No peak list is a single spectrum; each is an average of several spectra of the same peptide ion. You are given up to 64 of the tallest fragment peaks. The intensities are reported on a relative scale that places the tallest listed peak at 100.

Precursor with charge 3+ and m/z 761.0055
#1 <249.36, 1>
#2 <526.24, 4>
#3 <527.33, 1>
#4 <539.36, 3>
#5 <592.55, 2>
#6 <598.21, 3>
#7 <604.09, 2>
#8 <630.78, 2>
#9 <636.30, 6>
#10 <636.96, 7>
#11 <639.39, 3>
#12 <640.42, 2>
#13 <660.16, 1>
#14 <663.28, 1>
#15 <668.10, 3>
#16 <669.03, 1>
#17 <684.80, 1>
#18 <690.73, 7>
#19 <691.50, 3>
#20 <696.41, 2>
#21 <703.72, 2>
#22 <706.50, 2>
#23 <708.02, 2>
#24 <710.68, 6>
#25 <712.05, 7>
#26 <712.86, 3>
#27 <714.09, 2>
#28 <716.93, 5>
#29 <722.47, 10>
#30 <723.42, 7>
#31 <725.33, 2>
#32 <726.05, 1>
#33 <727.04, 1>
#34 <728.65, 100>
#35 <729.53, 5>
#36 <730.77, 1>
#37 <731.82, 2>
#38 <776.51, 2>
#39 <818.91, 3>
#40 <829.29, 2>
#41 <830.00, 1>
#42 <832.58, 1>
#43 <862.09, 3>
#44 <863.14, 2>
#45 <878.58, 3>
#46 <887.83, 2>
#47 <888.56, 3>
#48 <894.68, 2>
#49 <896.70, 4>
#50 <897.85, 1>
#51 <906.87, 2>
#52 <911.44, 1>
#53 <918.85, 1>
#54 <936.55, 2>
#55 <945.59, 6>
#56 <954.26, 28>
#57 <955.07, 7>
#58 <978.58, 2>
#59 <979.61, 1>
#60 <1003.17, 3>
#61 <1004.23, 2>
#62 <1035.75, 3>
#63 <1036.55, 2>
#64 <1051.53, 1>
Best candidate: LYDS(+79.97)SDADKEVTTHIYSTR
Confidence in the match: 75%
Other contenders: LYDSS(+79.97)DADKEVTTHIYSTR, probability 25%
Ion assignments for the leading candidate:
#1 <249.36, 1> unassigned
#2 <526.24, 4> y4
#3 <527.33, 1> y4 isotope
#4 <539.36, 3> y9^2
#5 <592.55, 2> unassigned
#6 <598.21, 3> unassigned
#7 <604.09, 2> y10^2
#8 <630.78, 2> unassigned
#9 <636.30, 6> unassigned
#10 <636.96, 7> unassigned
#11 <639.39, 3> y5
#12 <640.42, 2> y5 isotope
#13 <660.16, 1> unassigned
#14 <663.28, 1> unassigned
#15 <668.10, 3> y11^2
#16 <669.03, 1> unassigned
#17 <684.80, 1> unassigned
#18 <690.73, 7> unassigned
#19 <691.50, 3> unassigned
#20 <696.41, 2> unassigned
#21 <703.72, 2> unassigned
#22 <706.50, 2> unassigned
#23 <708.02, 2> unassigned
#24 <710.68, 6> unassigned
#25 <712.05, 7> unassigned
#26 <712.86, 3> unassigned
#27 <714.09, 2> unassigned
#28 <716.93, 5> unassigned
#29 <722.47, 10> unassigned
#30 <723.42, 7> unassigned
#31 <725.33, 2> y12^2
#32 <726.05, 1> unassigned
#33 <727.04, 1> unassigned
#34 <728.65, 100> prec-H3PO4^3
#35 <729.53, 5> unassigned
#36 <730.77, 1> unassigned
#37 <731.82, 2> unassigned
#38 <776.51, 2> unassigned
#39 <818.91, 3> unassigned
#40 <829.29, 2> b15-H3PO4^2
#41 <830.00, 1> unassigned
#42 <832.58, 1> unassigned
#43 <862.09, 3> y15^2
#44 <863.14, 2> unassigned
#45 <878.58, 3> b15^2
#46 <887.83, 2> unassigned
#47 <888.56, 3> unassigned
#48 <894.68, 2> unassigned
#49 <896.70, 4> y16-H3PO4^2
#50 <897.85, 1> unassigned
#51 <906.87, 2> unassigned
#52 <911.44, 1> unassigned
#53 <918.85, 1> unassigned
#54 <936.55, 2> unassigned
#55 <945.59, 6> y16^2
#56 <954.26, 28> y17-H3PO4^2 or b17-H3PO4^2
#57 <955.07, 7> unassigned
#58 <978.58, 2> unassigned
#59 <979.61, 1> unassigned
#60 <1003.17, 3> y17^2
#61 <1004.23, 2> unassigned
#62 <1035.75, 3> y18-H3PO4^2
#63 <1036.55, 2> unassigned
#64 <1051.53, 1> unassigned

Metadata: Species: Plasmodium falciparum. Fragmentation method: CID. Fragment masses are of low resolution, good to about 0.5 m/z.